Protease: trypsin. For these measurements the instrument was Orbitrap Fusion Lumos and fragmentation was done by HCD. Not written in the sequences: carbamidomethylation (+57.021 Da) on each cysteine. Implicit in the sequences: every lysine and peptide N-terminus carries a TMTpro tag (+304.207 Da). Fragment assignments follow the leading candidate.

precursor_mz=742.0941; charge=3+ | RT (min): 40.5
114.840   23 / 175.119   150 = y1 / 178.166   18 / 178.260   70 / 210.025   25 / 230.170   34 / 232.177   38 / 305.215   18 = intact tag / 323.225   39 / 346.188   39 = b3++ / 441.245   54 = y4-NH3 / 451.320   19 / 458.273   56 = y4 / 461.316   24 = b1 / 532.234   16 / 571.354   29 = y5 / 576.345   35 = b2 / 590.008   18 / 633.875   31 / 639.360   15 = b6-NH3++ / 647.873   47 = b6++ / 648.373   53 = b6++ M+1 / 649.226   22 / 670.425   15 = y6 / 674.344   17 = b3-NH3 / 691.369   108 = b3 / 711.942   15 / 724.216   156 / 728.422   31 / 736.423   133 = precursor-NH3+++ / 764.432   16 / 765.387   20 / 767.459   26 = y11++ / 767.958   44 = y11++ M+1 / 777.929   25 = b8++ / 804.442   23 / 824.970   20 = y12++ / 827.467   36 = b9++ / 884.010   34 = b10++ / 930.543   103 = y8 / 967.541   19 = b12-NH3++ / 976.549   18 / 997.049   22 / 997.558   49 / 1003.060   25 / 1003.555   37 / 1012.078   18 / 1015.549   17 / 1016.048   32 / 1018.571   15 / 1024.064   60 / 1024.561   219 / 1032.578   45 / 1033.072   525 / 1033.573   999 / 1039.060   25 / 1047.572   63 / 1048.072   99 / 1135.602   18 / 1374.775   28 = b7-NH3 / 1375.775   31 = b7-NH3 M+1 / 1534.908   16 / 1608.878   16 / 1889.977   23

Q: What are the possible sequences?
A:
#1 RDDNGKPYVLPSVR - 0.99

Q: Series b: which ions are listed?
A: b1, b2, b3, b6, b8, b9 and b10.